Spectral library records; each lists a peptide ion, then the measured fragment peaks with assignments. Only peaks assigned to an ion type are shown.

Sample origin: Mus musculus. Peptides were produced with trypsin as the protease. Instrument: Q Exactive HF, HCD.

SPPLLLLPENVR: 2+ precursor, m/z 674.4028
157.10=999 [a2] 1163.71=916 [y10] 614.33=890 [y5] 840.49=665 [y7]
727.41=567 [y6] 185.09=486 [b2] 183.15=419 [internal-PL-CO] 953.58=392 [y8]
211.14=364 [internal-PL] 282.15=327 [b3] 175.12=289 [y1] 395.23=265 [b4]
630.89=250 [y11++] 324.23=190 [internal-PLL] 264.13=178 [b3-H2O] 508.31=175 [b5]
1066.67=173 [y9] 308.20=127 [internal-PPL] 388.23=126 [y3]
Confidence: 99%

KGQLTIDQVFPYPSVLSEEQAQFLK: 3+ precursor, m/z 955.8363
120.08=999 [imm. F] 233.13=617 [internal-PY-CO] 1130.62=468 [b10] 983.55=427 [b9]
266.15=401 [internal-PSV-H2O] 1079.53=400 [y9] 129.10=344 [y1-H2O] 1475.78=311 [y13]
1192.62=277 [y10] 261.12=272 [internal-PY] 244.09=268 [internal-DQ] 185.09=256 [internal-PS]
884.49=250 [b8] 136.08=249 [imm. Y] 284.16=248 [internal-PSV] 407.26=229 [y3]
147.11=224 [y1] 1390.74=191 [b12] 260.20=153 [y2] 397.25=153 [internal-PSVL]
167.08=153 [internal-PS-H2O] 130.09=151 [y1-NH3] 201.12=149 [internal-LS] 863.46=141 [y7]
343.16=131 [internal-DQV] 157.10=131 [internal-PS-CO] 606.36=124 [y5] 641.40=112 [b6]
992.50=111 [y8] 756.42=110 [b7] 1378.73=109 [y12] 734.42=108 [y6]
215.14=106 [internal-LT]
Confidence: 99%

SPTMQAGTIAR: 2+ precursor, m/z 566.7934
157.10=999 [a2] 716.40=944 [y7] 175.12=937 [y1] 588.35=876 [y6]
847.45=664 [y8] 948.49=532 [y9] 185.09=521 [b2] 517.31=520 [y5]
268.13=432 [b3-H2O] 286.14=402 [b3] 171.11=391 [internal-PT-CO] 199.11=370 [internal-PT]
699.38=269 [y7-NH3]
Confidence: 99%

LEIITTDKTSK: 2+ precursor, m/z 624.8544
243.13=999 [b2] 215.14=578 [a2] 780.41=431 [y7] 129.10=361 [y1-H2O]
893.49=232 [y8] 356.22=215 [b3] 199.18=214 [internal-II-CO] 1006.58=146 [y9]
679.36=119 [y6] 147.11=107 [y1] 463.28=82 [y4] 130.09=78 [y1-NH3]
227.18=70 [internal-II] 335.19=56 [y3] 446.22=50 [internal-TTDK] 234.15=50 [y2]
503.79=45 [y9++] 390.71=42 [y7++] 447.25=41 [y8++] 345.18=38 [internal-TDK]
Confidence: 99%

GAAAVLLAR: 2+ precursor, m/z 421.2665
472.32=999 [y4] 571.39=838 [y5] 200.10=611 [b3] 642.43=501 [y6]
359.24=451 [y3] 175.12=410 [y1] 713.47=333 [y7] 129.07=326 [b2]
271.14=271 [b4] 143.12=188 [internal-AV-CO] 243.15=153 [a4] 342.21=141 [y3-NH3]
246.15=140 [y2] 229.13=130 [y2-NH3] 143.08=127 [internal-AA] 213.16=101 [internal-VL]
158.09=93 [y1-NH3] 185.16=92 [internal-VL-CO] 455.30=78 [y4-NH3] 199.18=75 [internal-LL-CO]
370.21=66 [b5] 157.13=65 [internal-LA-CO] 284.20=63 [internal-AVL] 185.13=62 [internal-LA]
227.18=61 [internal-LL] 242.15=60 [internal-AAV] 171.11=59 [internal-AV]
Confidence: 99%